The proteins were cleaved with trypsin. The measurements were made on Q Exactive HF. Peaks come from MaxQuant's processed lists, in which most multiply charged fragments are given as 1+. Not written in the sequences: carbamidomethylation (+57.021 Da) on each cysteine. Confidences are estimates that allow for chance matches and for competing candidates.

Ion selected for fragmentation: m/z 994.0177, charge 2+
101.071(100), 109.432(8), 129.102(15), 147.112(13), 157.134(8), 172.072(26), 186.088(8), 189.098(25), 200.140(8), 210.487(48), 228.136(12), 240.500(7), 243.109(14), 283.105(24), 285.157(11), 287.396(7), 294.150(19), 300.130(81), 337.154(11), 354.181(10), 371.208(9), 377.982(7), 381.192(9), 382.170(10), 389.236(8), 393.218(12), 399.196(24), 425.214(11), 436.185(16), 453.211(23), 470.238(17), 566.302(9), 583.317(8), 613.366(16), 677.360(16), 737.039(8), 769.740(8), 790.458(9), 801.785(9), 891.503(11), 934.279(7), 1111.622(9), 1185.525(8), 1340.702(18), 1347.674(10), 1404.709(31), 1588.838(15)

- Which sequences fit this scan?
  * GNQVALGGDGQVTLGNIVM[Oxidation]K (confidence 99%)

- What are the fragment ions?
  {"imm. Q": 101.071, "b3": 300.130, "y14": 1404.709, "b2": 172.072, "b3-NH3": 283.105, "b4": 399.196, "b5-NH3": 453.211, "y2": 294.150, "b5": 470.238, "y6": 677.360, "y6-CH4SO": 613.366, "y1-H2O": 129.102, "y16": 1588.838, "int. NQ": 243.109, "y1": 147.112, "y3": 393.218, "int. QV": 228.136, "y8": 891.503, "int. GQV": 285.157, "b4-NH3": 382.170, "y13": 1347.674, "y7": 790.458, "b6-NH3": 566.302, "b4-H2O": 381.192, "int. GQ": 186.088, "int. QV-CO": 200.140, "b6": 583.317}